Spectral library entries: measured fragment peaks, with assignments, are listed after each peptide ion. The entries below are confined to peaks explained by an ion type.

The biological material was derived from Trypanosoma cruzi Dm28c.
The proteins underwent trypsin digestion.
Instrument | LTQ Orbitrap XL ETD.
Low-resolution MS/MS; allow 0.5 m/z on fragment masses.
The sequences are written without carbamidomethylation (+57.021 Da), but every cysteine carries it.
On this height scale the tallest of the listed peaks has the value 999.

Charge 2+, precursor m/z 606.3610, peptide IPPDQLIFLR
211.17,22 b2+
435.32,32 y3+
436.31,11 y3+ isotope
501.25,53 y8++
548.46,33 y4+
550.01,999 y9++
636.37,21 a6+
777.53,21 b7+
789.45,27 y6+
1001.53,255 y8+
1002.56,133 y8+ isotope
Estimated confidence: 99%